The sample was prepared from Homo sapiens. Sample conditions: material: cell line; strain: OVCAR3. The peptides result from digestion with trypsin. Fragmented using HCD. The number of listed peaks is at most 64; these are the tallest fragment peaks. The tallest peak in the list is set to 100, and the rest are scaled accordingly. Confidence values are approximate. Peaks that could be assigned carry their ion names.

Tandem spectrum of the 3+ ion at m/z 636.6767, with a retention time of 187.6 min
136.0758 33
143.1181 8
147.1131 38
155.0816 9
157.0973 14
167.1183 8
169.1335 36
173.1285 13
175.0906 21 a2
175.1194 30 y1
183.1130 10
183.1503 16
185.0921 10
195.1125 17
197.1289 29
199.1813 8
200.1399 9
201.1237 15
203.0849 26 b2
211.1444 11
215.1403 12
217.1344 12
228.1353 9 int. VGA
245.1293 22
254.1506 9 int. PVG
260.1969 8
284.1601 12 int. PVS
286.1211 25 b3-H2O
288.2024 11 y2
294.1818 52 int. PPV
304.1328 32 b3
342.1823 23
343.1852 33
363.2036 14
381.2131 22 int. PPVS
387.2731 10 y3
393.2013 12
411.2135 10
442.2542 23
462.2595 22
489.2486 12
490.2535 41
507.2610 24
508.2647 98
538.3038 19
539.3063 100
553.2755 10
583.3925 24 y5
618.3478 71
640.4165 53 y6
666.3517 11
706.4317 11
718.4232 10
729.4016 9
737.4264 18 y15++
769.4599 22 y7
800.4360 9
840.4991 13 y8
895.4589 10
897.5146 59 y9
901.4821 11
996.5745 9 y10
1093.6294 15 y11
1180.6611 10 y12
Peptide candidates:
1) AMTMPPVSPVGAEGPVVLR (secure)
Modified residues: none | Molecular formula: C84H142N22O24S2 | Theoretical neutral mass: 1907.0009 Da | Precursor mass error: +3.9 ppm | Share of listed intensity explained: 34% | Species: Homo sapiens | Observed mass: 1907.008 Da